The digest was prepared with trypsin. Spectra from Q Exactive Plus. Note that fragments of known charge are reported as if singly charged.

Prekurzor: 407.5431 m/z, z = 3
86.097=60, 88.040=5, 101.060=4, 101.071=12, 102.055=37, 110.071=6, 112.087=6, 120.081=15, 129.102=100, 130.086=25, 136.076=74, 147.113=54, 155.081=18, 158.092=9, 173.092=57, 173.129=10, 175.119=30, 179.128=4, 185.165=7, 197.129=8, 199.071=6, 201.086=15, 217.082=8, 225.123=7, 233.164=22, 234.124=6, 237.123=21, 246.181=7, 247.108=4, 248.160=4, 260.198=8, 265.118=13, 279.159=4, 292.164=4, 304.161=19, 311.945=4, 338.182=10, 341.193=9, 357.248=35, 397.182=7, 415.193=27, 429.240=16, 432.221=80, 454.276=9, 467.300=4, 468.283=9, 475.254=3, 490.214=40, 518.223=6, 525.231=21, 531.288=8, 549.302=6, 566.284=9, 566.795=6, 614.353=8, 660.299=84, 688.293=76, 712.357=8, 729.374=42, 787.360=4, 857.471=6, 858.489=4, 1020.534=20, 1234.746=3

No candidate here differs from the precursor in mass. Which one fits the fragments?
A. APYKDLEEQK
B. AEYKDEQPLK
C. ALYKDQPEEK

Candidate B, AEYKDEQPLK. Ion matches (b and y): 1 for A, 10 for B and 1 for C.

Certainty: near certain
What each peak is: immonium L/I 86.10; immonium D 88.04; immonium Q 101.07; immonium E 102.06; y1-H2O 129.10; y1-NH3 130.09; immonium Y 136.08; y1 147.11; a2 173.09; y3^2 179.13; b2 201.09; y2 260.20; y3 357.25; y7^2 429.24; y4-H2O 467.30; y4-NH3 468.28; y9-H2O^2 566.28; y5 614.35; y6-NH3 712.36; y6 729.37; y7 857.47; y8 1020.53